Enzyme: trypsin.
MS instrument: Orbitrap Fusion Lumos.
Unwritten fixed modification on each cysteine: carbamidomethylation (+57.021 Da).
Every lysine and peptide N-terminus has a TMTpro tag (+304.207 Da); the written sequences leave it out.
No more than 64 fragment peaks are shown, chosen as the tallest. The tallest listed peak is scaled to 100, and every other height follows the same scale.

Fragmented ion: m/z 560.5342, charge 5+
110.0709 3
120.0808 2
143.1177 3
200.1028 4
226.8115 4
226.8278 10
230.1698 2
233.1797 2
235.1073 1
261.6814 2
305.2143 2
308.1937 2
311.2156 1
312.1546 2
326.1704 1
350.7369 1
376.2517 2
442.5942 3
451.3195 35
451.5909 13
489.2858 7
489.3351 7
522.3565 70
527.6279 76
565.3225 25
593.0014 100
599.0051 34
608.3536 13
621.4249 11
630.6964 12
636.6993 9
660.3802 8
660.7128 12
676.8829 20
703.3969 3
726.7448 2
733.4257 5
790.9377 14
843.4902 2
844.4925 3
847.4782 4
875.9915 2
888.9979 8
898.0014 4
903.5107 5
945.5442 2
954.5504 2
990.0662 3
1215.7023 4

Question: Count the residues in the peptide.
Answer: 20 residues.

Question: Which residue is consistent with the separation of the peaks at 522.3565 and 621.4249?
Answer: Gap 99.0684: valine (V), residue mass 99.0684.

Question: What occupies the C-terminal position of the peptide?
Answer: Lysine, written K.

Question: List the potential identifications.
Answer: ERVVDQLAHIDLTLAQAVAK [very high, 99%]

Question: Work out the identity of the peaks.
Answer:
451.3195 y1
522.3565 y2
261.6814 y2++
621.4249 y3
311.2156 y3++
1215.7023 b8
608.3536 b8++
676.8829 b9++
451.5909 b9+++
733.4257 b10++
489.2858 b10+++
790.9377 b11++
527.6279 b11+++
847.4782 b12++
565.3225 b12+++
898.0014 b13++
599.0051 b13+++
954.5504 b14++
636.6993 b14+++
990.0662 b15++
660.3802 b15+++
726.7448 b17+++
888.9979 b13-H2O++
945.5442 b14-H2O++
200.1028 internal AQ
110.0709 imm. H
305.2143 whole tag
660.7128 b15+++ 13C